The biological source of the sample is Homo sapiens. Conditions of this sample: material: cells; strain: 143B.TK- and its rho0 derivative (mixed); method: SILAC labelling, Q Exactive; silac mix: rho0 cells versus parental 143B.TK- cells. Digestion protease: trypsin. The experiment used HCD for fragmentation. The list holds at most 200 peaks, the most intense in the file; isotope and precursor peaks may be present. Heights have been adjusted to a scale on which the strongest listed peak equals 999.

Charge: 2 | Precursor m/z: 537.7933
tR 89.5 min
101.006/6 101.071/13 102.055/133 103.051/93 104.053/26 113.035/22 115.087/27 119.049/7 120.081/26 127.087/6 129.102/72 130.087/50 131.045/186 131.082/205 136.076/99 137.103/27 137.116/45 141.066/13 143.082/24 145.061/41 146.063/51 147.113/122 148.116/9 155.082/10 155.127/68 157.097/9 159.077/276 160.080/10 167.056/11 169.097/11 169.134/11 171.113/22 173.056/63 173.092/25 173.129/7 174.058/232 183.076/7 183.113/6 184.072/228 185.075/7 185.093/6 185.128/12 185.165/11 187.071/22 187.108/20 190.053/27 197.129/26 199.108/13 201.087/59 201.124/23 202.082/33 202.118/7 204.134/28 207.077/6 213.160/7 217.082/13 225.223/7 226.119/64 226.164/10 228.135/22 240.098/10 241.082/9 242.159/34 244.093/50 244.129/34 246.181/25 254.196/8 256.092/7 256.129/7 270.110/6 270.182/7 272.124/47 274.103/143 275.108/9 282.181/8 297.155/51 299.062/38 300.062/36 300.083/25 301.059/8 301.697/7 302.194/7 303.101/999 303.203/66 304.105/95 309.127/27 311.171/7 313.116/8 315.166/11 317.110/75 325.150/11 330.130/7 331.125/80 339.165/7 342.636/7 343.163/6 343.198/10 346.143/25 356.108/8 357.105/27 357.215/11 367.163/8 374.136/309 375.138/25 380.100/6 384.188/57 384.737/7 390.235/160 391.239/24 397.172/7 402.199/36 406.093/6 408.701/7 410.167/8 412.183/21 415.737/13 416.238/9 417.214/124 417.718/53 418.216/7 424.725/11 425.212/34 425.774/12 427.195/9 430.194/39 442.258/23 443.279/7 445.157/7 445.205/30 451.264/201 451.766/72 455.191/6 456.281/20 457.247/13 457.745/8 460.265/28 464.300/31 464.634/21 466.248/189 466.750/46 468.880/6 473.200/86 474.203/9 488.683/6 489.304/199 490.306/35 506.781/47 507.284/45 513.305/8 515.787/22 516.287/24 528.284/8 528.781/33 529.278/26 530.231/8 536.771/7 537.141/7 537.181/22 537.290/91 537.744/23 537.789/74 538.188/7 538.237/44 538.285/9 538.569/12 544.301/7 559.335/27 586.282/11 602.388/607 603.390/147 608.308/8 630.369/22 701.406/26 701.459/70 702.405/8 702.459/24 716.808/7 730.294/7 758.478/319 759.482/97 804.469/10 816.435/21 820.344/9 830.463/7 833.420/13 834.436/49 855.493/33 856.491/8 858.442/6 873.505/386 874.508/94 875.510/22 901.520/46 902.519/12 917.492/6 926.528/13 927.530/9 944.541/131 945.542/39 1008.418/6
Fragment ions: y6 = 602.39, y9 = 873.51, y8 = 758.48, int AD-CO = 159.08, b2-H2O = 184.07, y5 = 489.30, b1 = 131.05, y4 = 390.24, y6 isotope = 603.39, y10 = 944.54, y1 = 147.11, y8 isotope = 759.48, y9 isotope = 874.51, a1 = 103.05, b5 = 473.20, b3 = 317.11, precursor^2 = 537.79, y1-H2O = 129.10, y7 = 701.46, y3 = 303.20, int VSG-H2O = 226.12, int DG = 173.06, int ADG = 244.09, y1-NH3 = 130.09, int DGV = 272.12, int SG = 145.06, y10 isotope = 945.54, y5 isotope = 490.31, int VSG = 244.13, b2 = 202.08, y9-H2O = 855.49, a5 = 445.21, y2 = 246.18, y7 isotope = 702.46, y4 isotope = 391.24, int AD = 187.07, y9 2nd isotope = 875.51, int VS = 187.11, y10-H2O = 926.53, int VS-H2O = 169.10, b6 = 586.28, int IVSG = 357.22, int VI-CO = 185.17, int AD-CO isotope = 160.08, int VSGV = 343.20, b5 isotope = 474.20, y1 isotope = 148.12, int GV = 157.10, y10-H2O isotope = 927.53, y9-H2O isotope = 856.49, int GVI = 270.18, int VI = 213.16, b2-H2O isotope = 185.08, y6^2 = 301.70, int ADGV = 343.16, b5-H2O = 455.19
Likeliest peptide: [Carbamyl]-SADGVIVSGVK - firm
Mods: carbamylation on the N-terminus | Matched intensity: 45% | Protein match: Sorting nexin-6 (SNX6, Q9UNH7) | Protein positions: 194-204 | Observed mass: 1073.572 Da